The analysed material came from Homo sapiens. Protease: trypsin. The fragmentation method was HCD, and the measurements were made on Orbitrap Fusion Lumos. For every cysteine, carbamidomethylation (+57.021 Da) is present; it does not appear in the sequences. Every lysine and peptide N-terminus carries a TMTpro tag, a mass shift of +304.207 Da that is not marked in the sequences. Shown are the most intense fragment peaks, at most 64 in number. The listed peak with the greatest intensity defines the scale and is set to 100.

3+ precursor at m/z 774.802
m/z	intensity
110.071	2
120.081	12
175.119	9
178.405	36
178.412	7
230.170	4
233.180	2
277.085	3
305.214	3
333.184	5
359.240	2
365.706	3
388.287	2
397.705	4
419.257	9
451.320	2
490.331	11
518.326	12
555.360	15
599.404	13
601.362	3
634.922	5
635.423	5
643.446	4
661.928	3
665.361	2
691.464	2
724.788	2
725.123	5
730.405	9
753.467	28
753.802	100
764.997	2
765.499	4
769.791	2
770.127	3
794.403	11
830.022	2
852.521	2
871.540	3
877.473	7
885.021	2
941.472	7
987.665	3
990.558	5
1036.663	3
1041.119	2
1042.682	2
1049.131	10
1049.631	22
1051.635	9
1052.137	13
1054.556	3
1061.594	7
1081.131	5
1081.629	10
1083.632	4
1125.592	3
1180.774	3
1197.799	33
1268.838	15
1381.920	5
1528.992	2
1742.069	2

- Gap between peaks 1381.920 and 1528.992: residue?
  A difference of 147.072 is observed; it matches phenylalanine (F), residue mass 147.068.

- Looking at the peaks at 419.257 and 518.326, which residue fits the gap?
  The gap comes to 99.069. The residue that fits is valine (V), residue mass 99.068.

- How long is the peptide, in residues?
  Peptide length = 15 residues.

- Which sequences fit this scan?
  1) NVM(+15.99)EFLAPLKPVAIR 0.99

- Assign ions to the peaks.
  120.081 imm F | 175.119 y1 | 305.214 whole tag | 359.240 y3 | 419.257 b1 | 490.331 a2 | 518.326 b2 | 555.360 y5 | 599.404 y8++ | 601.362 b3-CH4SO | 634.922 y9++ | 635.423 y9++ isotope | 643.446 internal-PLK | 665.361 b3 | 691.464 y10++ | 730.405 b4-CH4SO | 753.467 precursor-CH4SO+++ | 764.997 y11++ | 765.499 y11++ isotope | 794.403 b4 | 877.473 b5-CH4SO | 941.472 b5 | 987.665 y6 | 990.558 b6-CH4SO | 1054.556 b6 | 1061.594 b7-CH4SO | 1125.592 b7 | 1180.774 y8-NH3 | 1197.799 y8 | 1268.838 y9 | 1381.920 y10 | 1528.992 y11

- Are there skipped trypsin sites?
  No.

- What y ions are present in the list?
  y1, y3, y5, y6, y8, y9, y10 and y11.